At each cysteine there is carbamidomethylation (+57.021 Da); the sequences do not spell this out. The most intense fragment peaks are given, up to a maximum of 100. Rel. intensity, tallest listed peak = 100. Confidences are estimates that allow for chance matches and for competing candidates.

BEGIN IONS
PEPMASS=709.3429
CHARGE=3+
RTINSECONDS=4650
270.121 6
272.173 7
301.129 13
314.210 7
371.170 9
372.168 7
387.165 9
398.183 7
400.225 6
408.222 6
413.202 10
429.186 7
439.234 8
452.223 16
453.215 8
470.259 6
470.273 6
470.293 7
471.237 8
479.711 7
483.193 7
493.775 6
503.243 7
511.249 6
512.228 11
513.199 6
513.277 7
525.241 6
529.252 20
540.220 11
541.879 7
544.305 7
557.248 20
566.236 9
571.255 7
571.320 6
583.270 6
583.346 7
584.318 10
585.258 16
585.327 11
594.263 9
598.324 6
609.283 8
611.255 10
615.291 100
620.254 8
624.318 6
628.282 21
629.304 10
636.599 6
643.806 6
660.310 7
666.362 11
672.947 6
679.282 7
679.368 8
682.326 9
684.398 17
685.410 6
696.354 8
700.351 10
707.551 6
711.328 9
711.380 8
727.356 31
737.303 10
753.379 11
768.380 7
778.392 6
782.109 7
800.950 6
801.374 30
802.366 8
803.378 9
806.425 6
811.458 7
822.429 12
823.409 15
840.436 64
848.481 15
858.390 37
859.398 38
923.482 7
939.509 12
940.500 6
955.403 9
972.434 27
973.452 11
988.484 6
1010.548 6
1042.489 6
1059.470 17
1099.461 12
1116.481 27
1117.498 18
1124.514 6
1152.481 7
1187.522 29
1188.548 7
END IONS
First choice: AGQNWAVLVAGSNGWYNYR
Probability correct: 99%
Next best: none
PTMs: none; Elemental formula: C97H136N28O27; Calculated mass: 2125.0130 Da; Bond coverage: 13 of 18; Specificity: one end was not made by the enzyme; Order taken from the database: A1-N4, N17-R19
Assigned peaks:
615.291 → y4
840.436 → b8
859.398 → y6 iso1
858.390 → y6
727.356 → b7
801.374 → y5
1187.522 → y10
972.434 → y7
1116.481 → y9
628.282 → b6
529.252 → a5
557.248 → b5
1059.470 → y8
452.223 → y3
585.258 → y10-18(2+)
823.409 → b8-17
301.129 → internal NW
822.429 → b8-18
939.509 → b9
1099.461 → y9-17
540.220 → b5-17
700.351 → y12(2+)
611.255 → b6-17
371.170 → b4
594.263 → y10(2+)
955.403 → y7-17
471.237 → internal NWAV
429.186 → internal QNW
372.168 → internal NWA
1010.548 → b10
643.806 → y11(2+)

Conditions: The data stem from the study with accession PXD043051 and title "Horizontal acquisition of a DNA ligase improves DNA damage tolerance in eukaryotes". Derived from Adineta vaga. Sample conditions: material: whole animal soluble protein extract. Digested with trypsin. Instrument of acquisition: timsTOF Pro.